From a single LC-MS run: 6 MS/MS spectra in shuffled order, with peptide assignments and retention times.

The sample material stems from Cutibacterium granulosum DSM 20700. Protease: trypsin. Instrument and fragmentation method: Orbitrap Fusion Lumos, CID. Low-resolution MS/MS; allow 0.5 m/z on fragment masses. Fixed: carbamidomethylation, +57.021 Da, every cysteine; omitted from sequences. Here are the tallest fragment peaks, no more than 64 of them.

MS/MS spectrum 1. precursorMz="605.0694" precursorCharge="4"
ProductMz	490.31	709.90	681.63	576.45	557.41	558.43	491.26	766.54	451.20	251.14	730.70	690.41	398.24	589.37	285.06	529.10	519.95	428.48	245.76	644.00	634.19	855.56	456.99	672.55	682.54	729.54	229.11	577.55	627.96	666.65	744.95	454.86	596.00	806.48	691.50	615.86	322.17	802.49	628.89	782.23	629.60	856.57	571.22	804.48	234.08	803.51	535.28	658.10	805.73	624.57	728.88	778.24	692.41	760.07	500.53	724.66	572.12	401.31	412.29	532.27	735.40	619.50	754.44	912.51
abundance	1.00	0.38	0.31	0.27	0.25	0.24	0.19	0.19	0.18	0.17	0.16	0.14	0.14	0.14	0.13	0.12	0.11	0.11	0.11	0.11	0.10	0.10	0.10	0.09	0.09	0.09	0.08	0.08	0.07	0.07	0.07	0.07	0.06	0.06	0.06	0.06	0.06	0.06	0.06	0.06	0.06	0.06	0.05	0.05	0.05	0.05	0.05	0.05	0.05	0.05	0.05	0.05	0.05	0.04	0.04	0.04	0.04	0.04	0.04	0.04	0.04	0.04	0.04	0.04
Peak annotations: y5^2 at 285.06; y11^2 at 576.45; y14^2 +GPL at 709.90; b2 +VE at 229.11; b4 +FR at 532.27; b7 +PLL at 855.56; b7^2 at 428.48; b8 +G at 912.51; b8^2 at 456.99; b10^2 +SG at 529.10; b12^2 +PL at 634.19; y13-H2O^2 at 672.55; b15-H2O^2 at 766.54; y13^2 or y20^3 at 681.63; b7+i at 856.57
Rank 1: VEFRPLLGSGPLPDAEAVHDAAR
Chance of being right: 0.99
Recorded at 53.4 min

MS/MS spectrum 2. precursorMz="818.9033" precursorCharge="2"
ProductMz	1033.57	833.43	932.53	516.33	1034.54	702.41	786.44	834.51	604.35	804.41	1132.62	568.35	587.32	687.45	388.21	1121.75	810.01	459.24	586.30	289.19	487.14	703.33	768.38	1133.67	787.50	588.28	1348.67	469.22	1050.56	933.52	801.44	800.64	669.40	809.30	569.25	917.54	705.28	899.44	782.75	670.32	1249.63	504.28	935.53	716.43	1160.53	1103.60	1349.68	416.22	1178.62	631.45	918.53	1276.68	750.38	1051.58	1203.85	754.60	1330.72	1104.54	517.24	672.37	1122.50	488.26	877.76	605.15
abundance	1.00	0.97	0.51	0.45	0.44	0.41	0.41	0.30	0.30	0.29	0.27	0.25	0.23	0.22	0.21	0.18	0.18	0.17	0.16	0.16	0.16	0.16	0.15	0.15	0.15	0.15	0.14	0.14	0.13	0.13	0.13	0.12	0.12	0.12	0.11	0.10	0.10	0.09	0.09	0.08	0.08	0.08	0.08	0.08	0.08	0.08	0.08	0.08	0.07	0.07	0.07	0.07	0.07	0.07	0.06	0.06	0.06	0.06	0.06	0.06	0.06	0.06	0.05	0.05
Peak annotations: y2 +NR at 289.19; y3 +V at 388.21; y4 +A at 459.24; y5 +G at 516.33; y6 +A at 587.32; y7 +D at 702.41; y8 +M at 833.43; y9 +V at 932.53; y10 +T at 1033.57; y11 +V at 1132.62; b7 at 604.35; b8 +T at 705.28; b9 +V at 804.41; b10 +M at 935.53; b11 +D at 1050.56; b13 +AG at 1178.62; b14 +A at 1249.63; b15 +V at 1348.67; b5-H2O at 416.22; b7-H2O at 586.30; b8-H2O at 687.45; b9-H2O at 786.44; b10-H2O at 917.54; b12-H2O at 1103.60; b13-H2O at 1160.53; precursor-H2O^2 at 810.01; y5+i at 517.24; y7+i at 703.33; b9-H2O+i at 787.50; y8+i at 834.51; b10-H2O+i at 918.53; y9+i at 933.52; y10+i at 1034.54; b11+i at 1051.58; y11+i at 1133.67; b15+i at 1349.68
Rank 1: STTSGAVTVMDAGAVNR
Chance of being right: 0.99
Recorded at 35.6 min

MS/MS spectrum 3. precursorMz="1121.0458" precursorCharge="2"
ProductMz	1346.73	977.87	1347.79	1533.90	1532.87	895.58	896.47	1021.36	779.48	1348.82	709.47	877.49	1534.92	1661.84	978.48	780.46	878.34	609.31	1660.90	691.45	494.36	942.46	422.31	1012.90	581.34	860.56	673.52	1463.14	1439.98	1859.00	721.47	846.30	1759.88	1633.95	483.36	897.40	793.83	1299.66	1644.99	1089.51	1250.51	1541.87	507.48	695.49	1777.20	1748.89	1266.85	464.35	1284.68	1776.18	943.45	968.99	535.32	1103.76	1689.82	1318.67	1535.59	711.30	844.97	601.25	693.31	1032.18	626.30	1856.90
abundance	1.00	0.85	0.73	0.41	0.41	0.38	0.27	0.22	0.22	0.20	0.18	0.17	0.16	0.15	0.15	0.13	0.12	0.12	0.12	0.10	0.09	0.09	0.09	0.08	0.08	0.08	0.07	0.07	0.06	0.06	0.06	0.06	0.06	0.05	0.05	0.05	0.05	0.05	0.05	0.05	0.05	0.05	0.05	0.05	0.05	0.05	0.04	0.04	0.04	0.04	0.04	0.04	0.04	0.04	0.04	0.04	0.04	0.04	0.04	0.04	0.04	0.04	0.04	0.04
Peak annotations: y4 at 494.36; y5 +D at 609.31; y7 +GI at 779.48; y8 +Y at 942.46; y9 +F at 1089.51; y11 +PC at 1346.73; y12 +W at 1532.87; y13 +Q at 1660.90; y14 +V at 1759.88; y15 +P at 1856.90; y16^2 +P at 977.87; y17^2 +S at 1021.36; b6 at 581.34; b7 +Q at 709.47; b8 +W at 895.58; b11 +PCF at 1299.66; b5-H2O at 464.35; b7-H2O at 691.45; b8-H2O at 877.49; y7+i at 780.46; b8+i at 896.47; y8+i at 943.45; y11+i at 1347.79; y12+i at 1533.90; y13+i at 1661.84
Rank 1: ISSPPVQWPCFYGIDFATR
Chance of being right: 0.99
Recorded at 74.4 min

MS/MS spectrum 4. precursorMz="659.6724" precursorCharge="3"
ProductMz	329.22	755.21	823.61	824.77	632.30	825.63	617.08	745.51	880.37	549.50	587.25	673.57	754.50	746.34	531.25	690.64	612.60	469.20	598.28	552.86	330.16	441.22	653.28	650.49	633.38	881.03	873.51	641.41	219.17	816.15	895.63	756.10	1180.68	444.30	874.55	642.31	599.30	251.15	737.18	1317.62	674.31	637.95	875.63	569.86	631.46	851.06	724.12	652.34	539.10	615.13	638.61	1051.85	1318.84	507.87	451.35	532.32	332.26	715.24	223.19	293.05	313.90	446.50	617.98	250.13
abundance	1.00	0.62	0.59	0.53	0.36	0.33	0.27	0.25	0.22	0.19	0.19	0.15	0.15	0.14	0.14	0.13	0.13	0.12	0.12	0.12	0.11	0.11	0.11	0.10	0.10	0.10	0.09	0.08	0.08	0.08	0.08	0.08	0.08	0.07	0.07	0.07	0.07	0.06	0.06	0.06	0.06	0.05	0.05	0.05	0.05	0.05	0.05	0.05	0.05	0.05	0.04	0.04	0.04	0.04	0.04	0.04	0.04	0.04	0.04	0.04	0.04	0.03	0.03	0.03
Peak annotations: y3 +GPR at 329.22; y4 +D at 444.30; y5 +S at 531.25; y6 +T at 632.30; y7 +I at 745.51; y8 +Q at 873.51; y12^2 at 612.60; y13^2 +R at 690.64; y14^2 +E at 755.21; y15^2 +H at 823.61; y15^3 at 549.50; y16^3 +L at 587.25; b2 +SM at 219.17; b3 +L at 332.26; b4 +H at 469.20; b5 +E at 598.28; b6 +R at 754.50; b10^2 at 552.86; b11^2 +Q at 617.08; b12^2 +I at 673.57; b13^2 +T at 724.12; a4 at 441.22; y16^2 or a8 at 880.37; y5+i at 532.32; y6+i at 633.38; y7+i at 746.34
Rank 1: SMLHERPGPVQITSDGPR
Chance of being right: 0.99
Recorded at 28.7 min

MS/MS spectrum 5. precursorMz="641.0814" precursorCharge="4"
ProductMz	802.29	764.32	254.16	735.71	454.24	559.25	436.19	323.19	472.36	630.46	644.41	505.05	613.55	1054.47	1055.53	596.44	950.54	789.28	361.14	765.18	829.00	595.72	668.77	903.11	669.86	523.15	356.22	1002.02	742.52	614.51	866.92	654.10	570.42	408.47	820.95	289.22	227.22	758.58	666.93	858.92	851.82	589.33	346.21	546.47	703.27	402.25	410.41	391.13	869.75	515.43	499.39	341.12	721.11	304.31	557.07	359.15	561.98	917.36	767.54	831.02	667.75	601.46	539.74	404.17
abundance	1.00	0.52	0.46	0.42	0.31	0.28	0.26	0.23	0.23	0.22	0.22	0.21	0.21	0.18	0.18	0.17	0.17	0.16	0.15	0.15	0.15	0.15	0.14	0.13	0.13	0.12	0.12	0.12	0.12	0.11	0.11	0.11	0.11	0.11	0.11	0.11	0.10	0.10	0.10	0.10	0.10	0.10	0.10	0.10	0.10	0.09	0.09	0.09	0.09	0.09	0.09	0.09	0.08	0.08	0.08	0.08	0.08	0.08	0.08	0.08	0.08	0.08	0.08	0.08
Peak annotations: y2 +NR at 289.22; y3 +L at 402.25; y4 +L at 515.43; y5 +E at 644.41; y9^2 at 539.74; y12^2 +DEF at 735.71; y16^2 at 1002.02; y19^3 +SLS at 764.32; b4 at 359.15; b5 +L at 472.36; b6 +S at 559.25; b13^2 at 742.52; b16^2 +AHL at 903.11; b3-H2O at 254.16; b4-H2O at 341.12; b5-H2O at 454.24; y10^2 or y15-H2O^3 at 613.55
Rank 1: GTISLSFRDDDEFAHLLELLNR
Chance of being right: 0.99
Recorded at 75.6 min

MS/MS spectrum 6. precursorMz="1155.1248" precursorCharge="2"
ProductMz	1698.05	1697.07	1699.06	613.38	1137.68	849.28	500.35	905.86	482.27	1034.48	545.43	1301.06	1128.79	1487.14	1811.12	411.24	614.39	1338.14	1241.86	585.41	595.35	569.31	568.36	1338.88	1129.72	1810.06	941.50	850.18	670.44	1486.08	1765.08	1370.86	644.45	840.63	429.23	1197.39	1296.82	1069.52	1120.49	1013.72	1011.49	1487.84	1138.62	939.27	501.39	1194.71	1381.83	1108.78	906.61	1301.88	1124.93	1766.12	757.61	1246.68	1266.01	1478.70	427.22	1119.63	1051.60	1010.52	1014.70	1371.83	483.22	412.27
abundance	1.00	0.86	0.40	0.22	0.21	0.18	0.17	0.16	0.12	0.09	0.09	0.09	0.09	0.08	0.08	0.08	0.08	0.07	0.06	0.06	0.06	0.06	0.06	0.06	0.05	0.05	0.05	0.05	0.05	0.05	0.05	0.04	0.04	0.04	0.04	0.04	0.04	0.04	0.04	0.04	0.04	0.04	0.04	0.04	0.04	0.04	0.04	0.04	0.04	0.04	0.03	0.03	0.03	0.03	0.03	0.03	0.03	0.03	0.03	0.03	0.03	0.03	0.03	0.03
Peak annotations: y5 at 545.43; y6 +V at 644.45; y7 +L at 757.61; y9 +QQ at 1013.72; y10 +D at 1128.79; y11 +L at 1241.86; y12 +E at 1370.86; y15 +PND at 1697.07; y15^2 at 849.28; y16 +L at 1810.06; y16^2 at 905.86; y18^2 +WA at 1034.48; b3 +ELW at 429.23; b4 +A at 500.35; b5 +L at 613.38; b11 at 1296.82; b15 at 1765.08; b3-H2O at 411.24; b4-H2O at 482.27; b5-H2O at 595.35; b9-NH3 at 1051.60; a5 at 585.41; b4-H2O+i at 483.22; b4+i at 501.39; b5+i at 614.39; y10+i at 1129.72; y12+i at 1371.83; y15+i at 1698.05; b15+i at 1766.12
Rank 1: ELWALPNDELDQQLVTLLAK
Chance of being right: 0.99
Recorded at 79.8 min